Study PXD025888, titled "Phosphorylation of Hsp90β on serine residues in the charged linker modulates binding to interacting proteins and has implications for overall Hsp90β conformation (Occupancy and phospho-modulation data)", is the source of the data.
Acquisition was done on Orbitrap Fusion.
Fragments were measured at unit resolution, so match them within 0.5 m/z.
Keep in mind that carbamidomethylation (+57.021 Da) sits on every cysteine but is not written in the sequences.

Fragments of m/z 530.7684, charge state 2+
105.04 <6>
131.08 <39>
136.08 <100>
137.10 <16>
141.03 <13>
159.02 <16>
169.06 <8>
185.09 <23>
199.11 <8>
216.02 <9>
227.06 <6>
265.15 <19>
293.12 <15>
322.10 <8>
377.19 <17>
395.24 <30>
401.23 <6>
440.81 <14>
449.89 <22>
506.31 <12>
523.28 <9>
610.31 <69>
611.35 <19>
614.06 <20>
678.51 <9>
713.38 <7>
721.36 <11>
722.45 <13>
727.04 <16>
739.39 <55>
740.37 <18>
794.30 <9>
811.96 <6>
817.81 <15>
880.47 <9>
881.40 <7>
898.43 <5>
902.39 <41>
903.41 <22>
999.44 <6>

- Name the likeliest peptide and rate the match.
  SAYESQPIR[+10.0083] (prob. 0.99)

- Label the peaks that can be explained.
  136.08 = imm Y; 610.31 = y5; 739.39 = y6; 902.39 = y7; 131.08 = a2; 395.24 = y3; 185.09 = y1; 903.41 = y7 13C; 611.35 = y5 13C; 740.37 = y6 13C; 377.19 = y3-H2O; 159.02 = b2; 141.03 = b2-H2O; 506.31 = y4-NH3; 721.36 = y6-H2O; 523.28 = y4; 322.10 = b3

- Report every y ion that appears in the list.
  y1, y3, y4, y5, y6 and y7.

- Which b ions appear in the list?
  b2 and b3.

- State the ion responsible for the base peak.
  Identity of m/z 136.08: imm Y - the immonium ion of tyrosine.

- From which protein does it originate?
  Small ribosomal subunit protein mS39 (PTCD3, Q96EY7), residues 557 to 565.